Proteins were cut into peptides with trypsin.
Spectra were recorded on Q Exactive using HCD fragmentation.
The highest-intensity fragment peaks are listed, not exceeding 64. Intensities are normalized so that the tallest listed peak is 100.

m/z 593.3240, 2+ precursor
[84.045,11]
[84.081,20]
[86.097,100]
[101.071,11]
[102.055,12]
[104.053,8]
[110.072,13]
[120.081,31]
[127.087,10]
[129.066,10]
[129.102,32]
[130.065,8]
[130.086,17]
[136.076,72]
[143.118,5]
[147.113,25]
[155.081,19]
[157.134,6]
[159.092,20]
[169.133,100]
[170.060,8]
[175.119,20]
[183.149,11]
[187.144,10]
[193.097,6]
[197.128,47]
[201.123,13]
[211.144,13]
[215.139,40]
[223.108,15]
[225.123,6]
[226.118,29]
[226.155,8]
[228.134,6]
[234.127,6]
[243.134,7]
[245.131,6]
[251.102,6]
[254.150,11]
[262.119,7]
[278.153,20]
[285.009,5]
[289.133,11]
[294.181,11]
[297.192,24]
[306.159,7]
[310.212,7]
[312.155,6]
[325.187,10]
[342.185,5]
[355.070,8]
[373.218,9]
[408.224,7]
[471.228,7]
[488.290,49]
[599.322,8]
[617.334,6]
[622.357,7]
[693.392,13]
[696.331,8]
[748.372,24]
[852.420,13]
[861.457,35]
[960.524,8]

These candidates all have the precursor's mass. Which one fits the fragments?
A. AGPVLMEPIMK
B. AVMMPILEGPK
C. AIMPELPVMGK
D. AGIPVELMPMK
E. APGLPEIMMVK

A, AGPVLMEPIMK. b and y ions matched: 10 for A, 1 for B, 1 for C, 4 for D and 3 for E.

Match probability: 0.99
Identified fragments: 84.05 -> Imm-E-H2O; 84.08 -> Imm-K-NH3; 86.10 -> Imm-L/I; 101.07 -> a2+; 102.06 -> Imm-E; 104.05 -> Imm-M; 129.07 -> b2+; 129.10 -> y1-H2O+; 130.09 -> y1-NH3+; 147.11 -> y1+; 226.12 -> b3+; 254.15 -> internal-GPV; 278.15 -> y2+; 297.19 -> a4+; 310.21 -> internal-PVL; 325.19 -> b4+; 342.19 -> internal-PIM; 471.23 -> internal-LMEP; 488.29 -> y4+; 599.32 -> y5-H2O+; 617.33 -> y5+; 748.37 -> y6+; 861.46 -> y7+; 960.52 -> y8+